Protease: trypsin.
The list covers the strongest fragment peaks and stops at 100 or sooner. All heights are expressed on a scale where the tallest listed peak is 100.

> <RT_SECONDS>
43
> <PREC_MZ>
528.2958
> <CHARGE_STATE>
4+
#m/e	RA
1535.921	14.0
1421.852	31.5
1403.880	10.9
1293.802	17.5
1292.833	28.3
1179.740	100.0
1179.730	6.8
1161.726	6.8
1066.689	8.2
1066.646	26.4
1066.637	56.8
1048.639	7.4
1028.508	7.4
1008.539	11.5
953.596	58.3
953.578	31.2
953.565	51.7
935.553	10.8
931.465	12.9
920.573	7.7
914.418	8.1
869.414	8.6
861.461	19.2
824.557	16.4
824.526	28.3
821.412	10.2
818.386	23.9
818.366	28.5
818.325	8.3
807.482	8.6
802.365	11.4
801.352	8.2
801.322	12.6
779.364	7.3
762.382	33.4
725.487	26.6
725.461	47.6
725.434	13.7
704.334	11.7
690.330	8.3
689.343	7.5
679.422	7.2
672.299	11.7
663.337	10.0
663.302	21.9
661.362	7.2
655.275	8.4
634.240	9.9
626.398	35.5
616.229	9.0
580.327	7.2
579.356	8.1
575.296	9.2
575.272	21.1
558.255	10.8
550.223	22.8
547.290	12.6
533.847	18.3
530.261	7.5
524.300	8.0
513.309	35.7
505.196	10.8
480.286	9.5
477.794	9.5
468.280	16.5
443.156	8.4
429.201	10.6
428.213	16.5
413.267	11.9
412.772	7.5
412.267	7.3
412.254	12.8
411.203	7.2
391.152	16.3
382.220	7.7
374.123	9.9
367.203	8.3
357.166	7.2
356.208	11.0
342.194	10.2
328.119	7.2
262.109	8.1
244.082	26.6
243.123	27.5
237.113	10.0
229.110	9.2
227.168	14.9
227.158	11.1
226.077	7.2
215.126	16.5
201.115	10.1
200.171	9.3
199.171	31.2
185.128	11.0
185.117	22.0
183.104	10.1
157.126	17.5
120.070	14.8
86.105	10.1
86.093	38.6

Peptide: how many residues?
The peptide has 18 residues.

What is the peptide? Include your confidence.
ALENFNELLIEVVLTHKK (confident)

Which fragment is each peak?
185.128,b2
412.267,y3
412.772,y7^2+
428.213,b4
468.280,y8-H2O^2+
513.309,y4
547.290,a5
558.255,b5-NH3
575.272,b5
626.398,y5
672.299,b6-NH3
725.461,y6
801.352,b7-NH3
818.366,b7
824.526,y7
914.418,b8-NH3
931.465,b8
935.553,y8-H2O
953.578,y8
1048.639,y9-H2O
1066.646,y9
1161.726,y10-H2O
1179.740,y10
1292.833,y11
1403.880,y12-H2O
1421.852,y12
1535.921,y13

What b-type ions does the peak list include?
b2, b4, b5, b7 and b8.